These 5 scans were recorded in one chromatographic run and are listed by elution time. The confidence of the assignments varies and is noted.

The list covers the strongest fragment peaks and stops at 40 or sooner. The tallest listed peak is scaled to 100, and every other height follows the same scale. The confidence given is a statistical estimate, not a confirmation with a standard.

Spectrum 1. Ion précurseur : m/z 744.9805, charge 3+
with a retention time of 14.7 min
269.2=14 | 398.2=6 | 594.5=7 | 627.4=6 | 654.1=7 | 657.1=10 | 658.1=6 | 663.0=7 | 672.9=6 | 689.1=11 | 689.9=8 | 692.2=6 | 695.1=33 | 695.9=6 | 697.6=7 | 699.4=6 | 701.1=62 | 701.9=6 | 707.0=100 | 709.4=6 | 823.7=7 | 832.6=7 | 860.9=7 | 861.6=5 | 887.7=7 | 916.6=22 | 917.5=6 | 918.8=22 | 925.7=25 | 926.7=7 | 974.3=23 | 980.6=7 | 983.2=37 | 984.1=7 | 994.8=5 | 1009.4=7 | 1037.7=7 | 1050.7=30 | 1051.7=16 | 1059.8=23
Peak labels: 832.6 = y16^2, 918.8 = y18^2, 983.2 = y19^2, 269.2 = b2, 398.2 = b3, 699.4 = b6, 887.7 = b16^2, 980.6 = b18^2, 1059.8 = b20^2, 707.0 = b20^3, 709.4 = y8-H2O, 1050.7 = b20-H2O^2, 974.3 = y19-H2O^2 or y19-NH3^2
Likeliest peptide: MHEGDEGPGH(cam)HHKPGLGEGTP
How sure: 20%
Next best: MHEGDEGPGHH(cam)HKPGLGEGTP (20%); MHEGDEGPGHHH(cam)KPGLGEGTP (20%)
Too few site-determining ions to place the modification firmly.

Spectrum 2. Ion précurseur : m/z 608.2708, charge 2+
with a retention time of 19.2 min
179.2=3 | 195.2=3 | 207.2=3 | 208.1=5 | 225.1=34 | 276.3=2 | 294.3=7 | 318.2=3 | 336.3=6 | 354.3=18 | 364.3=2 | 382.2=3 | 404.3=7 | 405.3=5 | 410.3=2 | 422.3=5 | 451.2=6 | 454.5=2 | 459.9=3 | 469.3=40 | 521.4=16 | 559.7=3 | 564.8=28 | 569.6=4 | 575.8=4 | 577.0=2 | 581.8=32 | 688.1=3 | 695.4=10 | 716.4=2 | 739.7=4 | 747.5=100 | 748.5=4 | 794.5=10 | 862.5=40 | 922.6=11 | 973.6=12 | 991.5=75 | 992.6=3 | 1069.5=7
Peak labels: 294.3 = y2, 422.3 = y3, 521.4 = y4, 747.5 = y6, 862.5 = y7, 991.5 = y8, 564.8 = y9^2, 225.1 = b2, 354.3 = b3, 469.3 = b4, 695.4 = b6, 794.5 = b7, 922.6 = b8, 1069.5 = b9, 276.3 = y2-H2O, 404.3 = y3-H2O, 973.6 = y8-H2O, 207.2 = b2-H2O, 336.3 = b3-H2O, 451.2 = b4-H2O, 748.5 = y6+i, 992.6 = y8+i
Likeliest peptide: SHEDPEVQFK
How sure: 99%
Modified residues: none; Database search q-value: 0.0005; Cleavage: one end was not made by the enzyme

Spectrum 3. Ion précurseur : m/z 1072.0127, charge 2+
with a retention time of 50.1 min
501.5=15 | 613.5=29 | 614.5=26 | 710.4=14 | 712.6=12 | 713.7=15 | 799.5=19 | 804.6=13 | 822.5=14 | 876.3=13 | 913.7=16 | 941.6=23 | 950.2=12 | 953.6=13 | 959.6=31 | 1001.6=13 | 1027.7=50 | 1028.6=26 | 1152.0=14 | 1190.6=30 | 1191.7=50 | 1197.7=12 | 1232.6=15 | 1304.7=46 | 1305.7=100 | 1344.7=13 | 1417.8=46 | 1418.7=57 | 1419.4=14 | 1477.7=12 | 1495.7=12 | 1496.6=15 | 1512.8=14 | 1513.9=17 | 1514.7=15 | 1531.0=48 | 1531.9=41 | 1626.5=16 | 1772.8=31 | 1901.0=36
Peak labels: 613.5 = y5, 712.6 = y6, 799.5 = y7, 1027.7 = y9, 1190.6 = y10, 1304.7 = y11, 1417.8 = y12, 1531.0 = y13, 876.3 = y15^2, 953.6 = b8, 1344.7 = b11, 822.5 = b7-NH3, 1512.8 = b13-H2O or y13-H2O, 1513.9 = b13-NH3 or y13-NH3, 1028.6 = y9+i, 1531.9 = y13+i
Likeliest peptide: YNDGYLLNYDLSVLQKPQ
How sure: 99%
Modified residues: none; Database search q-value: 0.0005; Cleavage: one end was not made by the enzyme

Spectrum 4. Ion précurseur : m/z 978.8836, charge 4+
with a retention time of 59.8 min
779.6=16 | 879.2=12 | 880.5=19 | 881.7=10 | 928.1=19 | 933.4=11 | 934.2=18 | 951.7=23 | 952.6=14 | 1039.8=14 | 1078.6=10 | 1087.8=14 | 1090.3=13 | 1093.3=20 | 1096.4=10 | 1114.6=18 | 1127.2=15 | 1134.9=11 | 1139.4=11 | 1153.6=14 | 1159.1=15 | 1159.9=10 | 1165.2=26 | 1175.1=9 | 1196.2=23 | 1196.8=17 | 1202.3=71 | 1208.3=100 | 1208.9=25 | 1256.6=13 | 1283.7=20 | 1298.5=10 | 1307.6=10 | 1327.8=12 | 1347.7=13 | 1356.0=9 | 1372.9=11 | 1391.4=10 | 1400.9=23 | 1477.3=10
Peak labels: 779.6 = y7, 880.5 = y8, 951.7 = y9, 1139.4 = y19^2, 1356.0 = y24^2, 1477.3 = y27^2, 1039.8 = y28^3, 1165.2 = y31^3, 1208.3 = y32^3, 1347.7 = b12, 1134.9 = b20^2, 1256.6 = b22^2, 928.1 = y25^3 or b17-H2O^2, 1114.6 = y10 or b9-H2O, 1283.7 = y22^2 or y11-NH3, 1391.4 = y25^2 or b24-H2O^2, 881.7 = y8+i, 952.6 = y9+i
Likeliest peptide: YQEDTC(cam)YGDAGSAFAVHDLEEDTWYATGILSFDK with a calcium ion in place of two protons (+37.947 Da); the site is not settled
How sure: 40%

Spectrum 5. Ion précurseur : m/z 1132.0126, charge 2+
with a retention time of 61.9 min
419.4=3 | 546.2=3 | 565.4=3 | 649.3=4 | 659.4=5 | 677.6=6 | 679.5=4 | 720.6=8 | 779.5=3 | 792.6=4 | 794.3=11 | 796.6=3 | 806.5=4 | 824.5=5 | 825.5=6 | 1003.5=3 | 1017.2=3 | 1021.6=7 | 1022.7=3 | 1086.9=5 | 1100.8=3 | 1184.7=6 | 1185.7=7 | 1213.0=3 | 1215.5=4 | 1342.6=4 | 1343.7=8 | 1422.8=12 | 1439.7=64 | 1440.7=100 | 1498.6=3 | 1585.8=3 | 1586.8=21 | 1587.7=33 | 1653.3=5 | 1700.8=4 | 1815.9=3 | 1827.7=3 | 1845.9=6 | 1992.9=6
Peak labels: 419.4 = y3, 679.5 = y5, 792.6 = y6, 1021.6 = y8, 1184.7 = y9, 1439.7 = y12, 720.6 = y12^2, 1586.8 = y13, 794.3 = y13^2, 677.6 = b6, 824.5 = b7, 1003.5 = y8-H2O, 1422.8 = y12-NH3, 546.2 = b5-H2O, 659.4 = b6-H2O, 806.5 = b7-H2O, 649.3 = a6, 796.6 = a7, 1022.7 = y8+i
Likeliest peptide: SDVFDIFPGTYQTLEMFPR
How sure: 90%
Modified residues: none; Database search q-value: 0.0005; Cleavage: one end was not made by the enzyme

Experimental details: Sampled organism(s): Homo sapiens. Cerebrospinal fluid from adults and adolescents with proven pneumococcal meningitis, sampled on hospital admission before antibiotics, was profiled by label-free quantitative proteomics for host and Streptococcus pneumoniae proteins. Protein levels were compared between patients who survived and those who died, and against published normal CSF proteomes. Conditions of this sample: material: cerebrospinal fluid; clinical group: pneumococcal meningitis; time: hospital admission, before antibiotics. Proteins were cut into peptides with trypsin. Peptides were fragmented with CID and the spectra were recorded on LTQ Orbitrap. Fragments were measured at unit resolution, so match them within 0.5 m/z.